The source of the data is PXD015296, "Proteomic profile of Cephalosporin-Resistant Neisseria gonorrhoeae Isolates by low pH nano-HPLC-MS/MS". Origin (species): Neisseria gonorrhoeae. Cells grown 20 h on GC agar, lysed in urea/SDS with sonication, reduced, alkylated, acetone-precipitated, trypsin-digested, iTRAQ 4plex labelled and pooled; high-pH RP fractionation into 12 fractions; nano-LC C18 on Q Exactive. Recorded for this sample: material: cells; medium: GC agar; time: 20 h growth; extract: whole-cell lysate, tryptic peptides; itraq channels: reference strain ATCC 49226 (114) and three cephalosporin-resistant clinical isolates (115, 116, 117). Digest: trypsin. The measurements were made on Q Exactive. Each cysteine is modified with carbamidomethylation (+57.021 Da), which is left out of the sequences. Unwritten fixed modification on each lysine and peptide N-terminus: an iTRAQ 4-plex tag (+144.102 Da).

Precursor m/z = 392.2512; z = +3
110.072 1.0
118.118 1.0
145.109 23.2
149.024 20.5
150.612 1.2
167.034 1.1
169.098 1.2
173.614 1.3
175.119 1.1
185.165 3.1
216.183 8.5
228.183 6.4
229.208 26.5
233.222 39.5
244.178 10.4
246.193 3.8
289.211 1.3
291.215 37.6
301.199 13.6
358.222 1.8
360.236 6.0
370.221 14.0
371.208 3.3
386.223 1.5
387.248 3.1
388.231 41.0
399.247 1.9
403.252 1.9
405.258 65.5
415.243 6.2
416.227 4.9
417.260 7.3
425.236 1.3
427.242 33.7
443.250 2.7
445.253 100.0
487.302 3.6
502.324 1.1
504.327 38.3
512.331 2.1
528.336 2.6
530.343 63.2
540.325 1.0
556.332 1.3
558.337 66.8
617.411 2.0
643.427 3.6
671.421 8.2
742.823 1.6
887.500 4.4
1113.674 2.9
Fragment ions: y1 +K 291.22, y2 +N 405.26, y3 +V 504.33, y4 +I 617.41, b1 +V 244.18, b2 +G 301.20, b3 +S 388.23, b4 +G 445.25, b5 +L 558.34, b6 +I 671.42, y2-H2O 387.25, y3-NH3 487.30, b3-H2O 370.22, b4-H2O 427.24, b5-H2O 540.33, a1 216.18, a3 360.24, a4 417.26, a5 530.34, a6 643.43, cleaved tag 145.11
Assignment: VGSGLIVNK (confidence 99%)
Modified residues: only the fixed ones
Explained intensity: 79%
Observed mass: 1173.732 Da